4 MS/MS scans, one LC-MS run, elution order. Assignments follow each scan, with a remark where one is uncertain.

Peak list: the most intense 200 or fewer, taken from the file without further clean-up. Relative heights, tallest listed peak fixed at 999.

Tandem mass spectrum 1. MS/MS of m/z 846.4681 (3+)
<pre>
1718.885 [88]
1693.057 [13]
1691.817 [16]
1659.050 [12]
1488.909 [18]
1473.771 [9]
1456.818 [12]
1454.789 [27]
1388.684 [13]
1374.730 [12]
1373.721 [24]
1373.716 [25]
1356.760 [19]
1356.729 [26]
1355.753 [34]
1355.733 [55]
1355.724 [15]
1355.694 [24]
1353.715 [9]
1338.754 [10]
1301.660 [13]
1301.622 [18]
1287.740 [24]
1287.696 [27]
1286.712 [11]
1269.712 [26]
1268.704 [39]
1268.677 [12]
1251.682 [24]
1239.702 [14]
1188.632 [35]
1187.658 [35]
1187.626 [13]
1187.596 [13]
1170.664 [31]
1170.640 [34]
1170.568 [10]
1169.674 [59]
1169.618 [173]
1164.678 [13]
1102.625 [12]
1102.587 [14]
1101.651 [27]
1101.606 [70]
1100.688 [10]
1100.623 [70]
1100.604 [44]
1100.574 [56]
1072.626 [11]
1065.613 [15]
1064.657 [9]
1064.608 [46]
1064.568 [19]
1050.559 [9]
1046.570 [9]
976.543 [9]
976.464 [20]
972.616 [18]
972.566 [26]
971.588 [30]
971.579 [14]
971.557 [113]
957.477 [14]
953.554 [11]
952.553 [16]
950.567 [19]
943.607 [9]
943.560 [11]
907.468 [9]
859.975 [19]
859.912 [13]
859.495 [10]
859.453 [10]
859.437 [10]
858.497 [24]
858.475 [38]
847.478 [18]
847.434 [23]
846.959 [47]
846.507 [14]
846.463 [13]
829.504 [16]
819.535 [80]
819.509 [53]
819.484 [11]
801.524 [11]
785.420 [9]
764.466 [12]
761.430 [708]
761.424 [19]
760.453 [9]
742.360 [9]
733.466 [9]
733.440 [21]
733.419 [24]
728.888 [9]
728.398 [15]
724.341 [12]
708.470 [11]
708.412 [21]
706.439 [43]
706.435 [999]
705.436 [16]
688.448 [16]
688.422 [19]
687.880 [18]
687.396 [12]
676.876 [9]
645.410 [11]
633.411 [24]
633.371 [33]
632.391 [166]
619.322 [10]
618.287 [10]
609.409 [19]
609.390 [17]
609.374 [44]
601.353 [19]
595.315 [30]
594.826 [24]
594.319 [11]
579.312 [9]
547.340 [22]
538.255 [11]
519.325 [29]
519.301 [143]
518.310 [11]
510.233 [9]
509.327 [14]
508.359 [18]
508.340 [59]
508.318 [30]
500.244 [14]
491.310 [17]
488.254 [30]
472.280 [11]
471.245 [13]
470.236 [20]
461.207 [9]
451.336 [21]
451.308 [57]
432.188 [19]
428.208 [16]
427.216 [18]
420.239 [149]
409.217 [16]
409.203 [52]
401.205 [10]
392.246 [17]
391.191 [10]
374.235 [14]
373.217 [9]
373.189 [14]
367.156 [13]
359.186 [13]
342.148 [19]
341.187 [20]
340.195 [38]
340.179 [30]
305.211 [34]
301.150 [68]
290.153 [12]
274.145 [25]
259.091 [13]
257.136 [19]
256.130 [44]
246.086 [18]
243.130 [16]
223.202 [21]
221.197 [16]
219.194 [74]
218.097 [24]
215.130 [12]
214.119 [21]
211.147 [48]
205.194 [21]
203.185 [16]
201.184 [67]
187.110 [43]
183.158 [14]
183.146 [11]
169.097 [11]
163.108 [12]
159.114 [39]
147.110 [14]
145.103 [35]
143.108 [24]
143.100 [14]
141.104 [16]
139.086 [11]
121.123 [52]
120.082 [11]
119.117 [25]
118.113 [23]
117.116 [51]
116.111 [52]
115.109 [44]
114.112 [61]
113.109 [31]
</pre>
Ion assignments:
113.109 tag reporter
114.112 tag reporter
115.109 tag reporter
116.111 tag reporter
117.116 tag reporter
118.113 tag reporter
119.117 tag reporter
256.130 PTG internal
257.136 PTG internal M+1
301.150 SVN internal
305.211 tag ion
392.246 a1
420.239 b1
427.216 PLES internal
432.188 SVNM internal
491.310 a2
508.340 y2
519.301 b2
609.390 y3
632.391 b3
688.422 y4-H2O
706.439 y4
733.440 a4
761.430 b4
801.524 y5-H2O
819.535 y5
858.497 b5
859.495 b5 M+1
950.567 y6
971.557 b6
972.566 b6 M+1
1064.608 y7
1065.613 y7 M+1
1072.626 a7
1100.623 b7
1169.618 b8-H2O
1187.658 b8
1268.704 b9-H2O
1269.712 b9-H2O M+1
1286.712 b9
1355.733 b10-H2O
1356.729 b10-H2O M+1
1373.721 b10
1374.730 b10 M+1
1454.789 b11-H2O
Top candidate: [iTRAQ8plex]-DVIEPLESVSVNMIPTGK[iTRAQ8plex] at M+1 (uncertain, 45%) / [iTRAQ8plex]-DVIEPLESVSVN[Deamidated]MIPTGK[iTRAQ8plex] (outside chance, 20%)
Deamidation and a 13C precursor both add about 1 Da.

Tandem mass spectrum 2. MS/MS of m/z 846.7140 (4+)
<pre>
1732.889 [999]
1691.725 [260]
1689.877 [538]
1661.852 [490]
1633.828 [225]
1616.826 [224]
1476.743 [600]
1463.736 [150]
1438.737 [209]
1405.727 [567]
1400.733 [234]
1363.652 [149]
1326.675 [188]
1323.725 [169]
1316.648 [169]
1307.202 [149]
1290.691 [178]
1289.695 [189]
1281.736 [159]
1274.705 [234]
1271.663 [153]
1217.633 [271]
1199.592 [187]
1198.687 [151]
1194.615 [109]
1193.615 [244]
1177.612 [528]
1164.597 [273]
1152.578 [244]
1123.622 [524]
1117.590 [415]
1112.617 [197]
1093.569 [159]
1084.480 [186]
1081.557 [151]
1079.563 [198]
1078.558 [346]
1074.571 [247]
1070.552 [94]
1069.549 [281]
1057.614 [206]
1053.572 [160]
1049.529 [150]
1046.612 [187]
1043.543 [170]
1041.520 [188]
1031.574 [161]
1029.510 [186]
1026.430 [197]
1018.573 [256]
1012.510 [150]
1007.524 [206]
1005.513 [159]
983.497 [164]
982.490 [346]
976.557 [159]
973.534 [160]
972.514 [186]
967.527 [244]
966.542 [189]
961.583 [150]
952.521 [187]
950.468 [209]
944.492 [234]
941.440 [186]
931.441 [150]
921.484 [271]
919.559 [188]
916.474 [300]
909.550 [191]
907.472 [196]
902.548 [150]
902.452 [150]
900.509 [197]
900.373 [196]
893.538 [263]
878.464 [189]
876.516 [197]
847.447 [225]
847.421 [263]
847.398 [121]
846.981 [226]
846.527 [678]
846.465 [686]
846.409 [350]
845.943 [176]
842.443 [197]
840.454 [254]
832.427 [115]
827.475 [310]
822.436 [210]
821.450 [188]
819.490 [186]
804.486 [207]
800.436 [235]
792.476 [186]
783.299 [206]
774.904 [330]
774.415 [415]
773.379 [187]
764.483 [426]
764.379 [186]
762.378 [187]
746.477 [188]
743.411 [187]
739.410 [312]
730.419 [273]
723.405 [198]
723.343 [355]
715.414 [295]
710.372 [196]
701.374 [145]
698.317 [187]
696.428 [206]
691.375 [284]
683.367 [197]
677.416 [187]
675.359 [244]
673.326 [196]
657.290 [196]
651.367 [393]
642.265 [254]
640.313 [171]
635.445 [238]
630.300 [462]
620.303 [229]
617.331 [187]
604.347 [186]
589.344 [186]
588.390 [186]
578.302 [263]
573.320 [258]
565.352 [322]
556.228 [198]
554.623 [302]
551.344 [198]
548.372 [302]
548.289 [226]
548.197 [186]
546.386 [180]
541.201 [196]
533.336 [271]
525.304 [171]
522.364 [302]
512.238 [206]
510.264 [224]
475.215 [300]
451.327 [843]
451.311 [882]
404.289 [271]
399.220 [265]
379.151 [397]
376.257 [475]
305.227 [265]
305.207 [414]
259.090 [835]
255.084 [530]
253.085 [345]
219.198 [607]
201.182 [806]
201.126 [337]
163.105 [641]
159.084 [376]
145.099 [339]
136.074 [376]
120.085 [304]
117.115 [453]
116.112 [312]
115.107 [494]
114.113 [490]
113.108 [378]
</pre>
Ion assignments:
113.108 tag reporter
114.113 tag reporter
115.107 tag reporter
116.112 tag reporter
117.115 tag reporter
399.220 VIDA internal
451.311 y1
522.364 y2
554.623 b12 3+
578.302 b13 3+
635.445 y3
746.477 y4-H2O
764.483 y4
774.415 b11 2+
822.436 b12-H2O 2+
893.538 y5
907.472 b14-H2O 2+
916.474 b14 2+
976.557 y6-H2O
1078.558 b6
1079.563 b6 M+1
1123.622 y7
1177.612 b7
1217.633 y20 2+
1323.725 y9
1405.727 b9
1438.737 y10
1661.852 b12
1732.889 b13
Top candidate: [iTRAQ8plex]-LQHHEEVIDAANAVIDSIETEELAK[iTRAQ8plex] at M+1 (secure, 98%)
Backbone bonds with an ion: 16 of 24 | Order taken from the database: L1-E5, I8-D9, S17-I18, E19-T20

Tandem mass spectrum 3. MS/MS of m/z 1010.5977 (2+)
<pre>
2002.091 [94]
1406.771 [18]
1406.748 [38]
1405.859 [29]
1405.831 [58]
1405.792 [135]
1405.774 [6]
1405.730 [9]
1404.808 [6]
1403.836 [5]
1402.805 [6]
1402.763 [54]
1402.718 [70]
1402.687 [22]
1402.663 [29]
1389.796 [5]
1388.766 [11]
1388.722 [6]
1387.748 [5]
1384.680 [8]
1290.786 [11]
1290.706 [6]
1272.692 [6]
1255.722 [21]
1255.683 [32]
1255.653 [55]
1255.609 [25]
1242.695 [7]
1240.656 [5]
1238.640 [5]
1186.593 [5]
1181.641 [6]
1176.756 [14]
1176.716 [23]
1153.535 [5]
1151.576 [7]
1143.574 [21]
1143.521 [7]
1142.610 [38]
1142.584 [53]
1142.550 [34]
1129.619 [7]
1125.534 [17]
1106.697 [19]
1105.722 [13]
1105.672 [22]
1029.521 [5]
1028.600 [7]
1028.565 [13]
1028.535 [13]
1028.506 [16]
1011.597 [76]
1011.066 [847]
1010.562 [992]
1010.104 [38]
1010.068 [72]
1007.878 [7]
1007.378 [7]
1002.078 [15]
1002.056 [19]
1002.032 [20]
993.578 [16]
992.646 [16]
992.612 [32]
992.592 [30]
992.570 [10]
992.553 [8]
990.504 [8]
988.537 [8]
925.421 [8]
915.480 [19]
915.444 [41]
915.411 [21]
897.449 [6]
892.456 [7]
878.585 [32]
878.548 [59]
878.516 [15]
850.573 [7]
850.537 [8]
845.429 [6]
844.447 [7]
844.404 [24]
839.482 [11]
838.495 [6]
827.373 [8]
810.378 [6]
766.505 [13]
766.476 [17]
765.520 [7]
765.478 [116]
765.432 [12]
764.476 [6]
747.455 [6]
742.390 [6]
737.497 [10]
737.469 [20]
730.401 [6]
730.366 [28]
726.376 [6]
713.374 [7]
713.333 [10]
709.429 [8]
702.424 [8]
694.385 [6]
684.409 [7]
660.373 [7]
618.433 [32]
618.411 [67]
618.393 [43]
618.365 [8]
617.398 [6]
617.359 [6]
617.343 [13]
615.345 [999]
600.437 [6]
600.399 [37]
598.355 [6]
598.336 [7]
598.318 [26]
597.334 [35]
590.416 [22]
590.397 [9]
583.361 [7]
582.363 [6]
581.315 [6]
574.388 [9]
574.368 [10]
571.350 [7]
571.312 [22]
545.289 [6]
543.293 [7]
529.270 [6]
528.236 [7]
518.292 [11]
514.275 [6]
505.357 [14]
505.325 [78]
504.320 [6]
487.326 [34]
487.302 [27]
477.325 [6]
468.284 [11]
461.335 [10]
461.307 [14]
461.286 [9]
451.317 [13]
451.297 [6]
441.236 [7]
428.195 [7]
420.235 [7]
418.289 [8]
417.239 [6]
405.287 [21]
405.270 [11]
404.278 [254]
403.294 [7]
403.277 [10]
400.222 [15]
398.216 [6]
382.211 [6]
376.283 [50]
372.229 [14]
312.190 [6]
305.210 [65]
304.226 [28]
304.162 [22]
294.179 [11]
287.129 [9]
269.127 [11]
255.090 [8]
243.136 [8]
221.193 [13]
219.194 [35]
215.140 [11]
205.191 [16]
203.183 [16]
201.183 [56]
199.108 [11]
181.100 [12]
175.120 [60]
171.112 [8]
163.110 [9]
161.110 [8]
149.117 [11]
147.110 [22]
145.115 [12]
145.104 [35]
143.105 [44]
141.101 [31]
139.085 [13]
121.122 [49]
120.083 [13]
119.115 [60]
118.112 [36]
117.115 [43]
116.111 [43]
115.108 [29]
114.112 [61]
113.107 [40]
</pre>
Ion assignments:
113.107 tag reporter
114.112 tag reporter
115.108 tag reporter
116.111 tag reporter
117.115 tag reporter
118.112 tag reporter
119.115 tag reporter
121.122 tag reporter
175.120 y1
287.129 y2-NH3
304.162 y2
305.210 tag ion
418.289 b1
477.325 a2
487.326 b2-H2O
505.325 b2
590.416 a3
600.399 b3-H2O
618.411 b3
713.374 y6-NH3
730.401 y6
747.455 b4-H2O
765.478 b4
766.476 b4 M+1
915.480 y8
992.612 b6
1002.078 prec-NH3 2+
1028.565 y9
1105.672 b7
1255.683 y11
1290.786 b9
1402.763 y12
1403.836 b10
Top candidate: [iTRAQ8plex]-ISLFNLINALIAEER (uncertain, 50%) / [iTRAQ8plex]-ISFLNLINALIAEER (outside chance, 10%)
These differ by one swap of neighbours.

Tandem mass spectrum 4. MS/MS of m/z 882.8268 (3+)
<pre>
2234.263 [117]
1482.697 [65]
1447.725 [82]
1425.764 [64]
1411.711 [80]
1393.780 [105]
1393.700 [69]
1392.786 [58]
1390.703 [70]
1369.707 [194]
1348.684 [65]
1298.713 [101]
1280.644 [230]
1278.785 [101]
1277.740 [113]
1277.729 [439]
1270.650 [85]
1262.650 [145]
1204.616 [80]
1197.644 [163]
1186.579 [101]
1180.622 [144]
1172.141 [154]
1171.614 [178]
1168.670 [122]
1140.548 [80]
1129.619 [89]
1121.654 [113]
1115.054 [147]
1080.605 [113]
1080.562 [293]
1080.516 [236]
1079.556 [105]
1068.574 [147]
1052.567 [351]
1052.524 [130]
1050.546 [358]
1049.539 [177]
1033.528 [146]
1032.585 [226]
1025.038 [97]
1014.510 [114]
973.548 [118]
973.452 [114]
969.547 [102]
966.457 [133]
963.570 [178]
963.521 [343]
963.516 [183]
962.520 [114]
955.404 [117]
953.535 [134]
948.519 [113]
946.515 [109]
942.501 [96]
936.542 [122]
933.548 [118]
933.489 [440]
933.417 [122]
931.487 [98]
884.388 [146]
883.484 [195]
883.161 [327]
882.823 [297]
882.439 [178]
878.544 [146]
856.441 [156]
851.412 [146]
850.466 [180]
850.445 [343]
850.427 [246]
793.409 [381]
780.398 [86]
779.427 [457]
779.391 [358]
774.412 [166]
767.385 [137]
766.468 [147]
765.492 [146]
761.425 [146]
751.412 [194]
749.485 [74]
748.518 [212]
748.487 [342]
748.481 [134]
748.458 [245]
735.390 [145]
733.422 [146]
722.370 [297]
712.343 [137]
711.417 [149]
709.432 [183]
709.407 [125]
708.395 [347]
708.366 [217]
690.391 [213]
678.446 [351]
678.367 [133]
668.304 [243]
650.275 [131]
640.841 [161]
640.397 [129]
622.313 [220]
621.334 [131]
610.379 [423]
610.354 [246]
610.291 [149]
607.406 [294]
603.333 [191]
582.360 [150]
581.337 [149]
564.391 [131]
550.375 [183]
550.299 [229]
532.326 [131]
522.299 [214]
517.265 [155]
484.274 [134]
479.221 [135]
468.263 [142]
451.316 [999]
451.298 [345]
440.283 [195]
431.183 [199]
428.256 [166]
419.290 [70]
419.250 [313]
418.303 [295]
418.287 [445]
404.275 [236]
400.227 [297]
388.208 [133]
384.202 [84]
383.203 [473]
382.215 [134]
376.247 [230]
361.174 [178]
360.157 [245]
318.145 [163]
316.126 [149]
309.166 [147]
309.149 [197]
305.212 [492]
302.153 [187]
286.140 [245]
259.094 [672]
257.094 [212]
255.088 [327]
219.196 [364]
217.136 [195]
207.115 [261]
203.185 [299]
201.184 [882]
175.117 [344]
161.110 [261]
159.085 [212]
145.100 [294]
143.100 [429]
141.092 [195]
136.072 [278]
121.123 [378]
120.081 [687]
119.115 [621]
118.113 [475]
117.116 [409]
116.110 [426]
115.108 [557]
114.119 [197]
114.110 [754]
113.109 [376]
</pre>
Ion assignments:
113.109 tag reporter
114.110 tag reporter
114.119 tag reporter
115.108 tag reporter
116.110 tag reporter
117.116 tag reporter
118.113 tag reporter
119.115 tag reporter
121.123 tag reporter
286.140 LGD internal
305.212 tag ion
419.250 b1
451.316 y1
522.299 a2
550.299 b2
550.375 y2
603.333 b3-H2O
607.406 y3
621.334 b3
678.446 y4
722.370 b4
748.458 y5-NH3
765.492 y5
793.409 b5
850.445 b6
878.544 y6
953.535 y17-H2O 2+
963.521 b7
1033.528 b8-NH3
1050.546 b8
1121.654 y9
1197.644 b9
1280.644 b10-H2O
Top candidate: [iTRAQ8plex]-NMATAGLSFTLLGDALSAGVK[iTRAQ8plex] at M+1 (secure, 99%)
Backbone bonds with an ion: 16 of 20 | Organism: Arachis hypogaea | Order taken from the database: T10-L12, G13-A15

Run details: The biological material was derived from Arachis hypogaea. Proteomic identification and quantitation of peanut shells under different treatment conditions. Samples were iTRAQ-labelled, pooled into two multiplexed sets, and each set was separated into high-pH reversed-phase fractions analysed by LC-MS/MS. Conditions of this sample: run type: fraction series; material: shell; extract: high-pH reversed-phase peptide fraction; itraq channels: mixed treatment conditions. The proteins underwent trypsin digestion. Spectra were acquired on TripleTOF 5600.